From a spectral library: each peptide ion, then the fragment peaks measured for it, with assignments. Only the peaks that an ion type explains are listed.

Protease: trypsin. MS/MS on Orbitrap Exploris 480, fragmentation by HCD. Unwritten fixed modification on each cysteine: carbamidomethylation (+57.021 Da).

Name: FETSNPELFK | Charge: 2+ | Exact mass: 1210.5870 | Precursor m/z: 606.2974
#m/z | intensity | Ion
120.080 | 100 | Imm-F
129.101 | 51 | y(1)-H2O
130.086 | 14 | y(1)-NH3
147.112 | 23 | y(1)
249.122 | 38 | a(2)
277.116 | 17 | b(2)
294.180 | 7 | y(2)
340.185 | 7 | int. PEL
407.264 | 6 | y(3)
487.251 | 4 | int. PELF
633.356 | 21 | y(5)
747.400 | 4 | y(6)
834.427 | 9 | y(7)
935.476 | 21 | y(8)
1046.511 | 3 | y(9)-H2O
1064.522 | 5 | y(9)
END
Confidence: 99%

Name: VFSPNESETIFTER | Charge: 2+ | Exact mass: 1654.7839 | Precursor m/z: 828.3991
#m/z | intensity | Ion
120.080 | 89 | Imm-F
157.096 | 25 | int. SP-CO
167.081 | 18 | int. SP-H2O
175.118 | 71 | y(1)
184.107 | 14 | int. PN-CO
185.089 | 21 | int. SP
187.143 | 10 | int. TI-CO
197.127 | 20 | int. TI-H2O
212.101 | 61 | int. PN
215.137 | 30 | int. TI
216.097 | 15 | int. NE-CO
219.148 | 97 | a(2)
235.107 | 15 | int. FS
244.091 | 18 | int. NE
247.142 | 64 | b(2)
281.123 | 13 | int. SPN-H2O
299.133 | 9 | int. SPN
334.174 | 17 | b(3)
341.143 | 33 | int. PNE
405.206 | 23 | y(3)
428.173 | 21 | int. SPNE
552.273 | 50 | y(4)
652.805 | 12 | y(11)-H2O²⁺
653.298 | 18 | y(11)-NH3²⁺
661.808 | 58 | y(11)²⁺
665.350 | 26 | y(5)
696.320 | 15 | y(12)-H2O²⁺
696.811 | 14 | y(12)-NH3²⁺
705.320 | 21 | y(12)²⁺
766.402 | 50 | y(6)
895.443 | 49 | y(7)
964.463 | 10 | y(8)-H2O
982.477 | 99 | y(8)
1093.502 | 14 | y(9)-H2O
1111.518 | 67 | y(9)
1208.531 | 13 | y(10)-NH3
1225.560 | 74 | y(10)
1322.609 | 100 | y(11)
1409.649 | 64 | y(12)
END
Confidence: 99%

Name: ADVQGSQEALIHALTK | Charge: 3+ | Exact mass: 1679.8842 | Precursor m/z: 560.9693
#m/z | intensity | Ion
110.070 | 48 | Imm-H
129.101 | 100 | y(1)-H2O
130.086 | 37 | y(1)-NH3
147.112 | 51 | y(1)
159.075 | 30 | a(2)
187.070 | 39 | b(2)
248.159 | 27 | y(2)
258.142 | 11 | a(3)
286.139 | 21 | b(3)
361.242 | 11 | y(3)
432.277 | 24 | y(4)
569.336 | 36 | y(5)
634.346 | 21 | y(12)²⁺
682.424 | 30 | y(6)
689.367 | 17 | y(13)-H2O²⁺
689.868 | 25 | y(13)-NH3²⁺
795.504 | 28 | y(7)
866.537 | 45 | y(8)
995.575 | 26 | y(9)
END
Confidence: 99%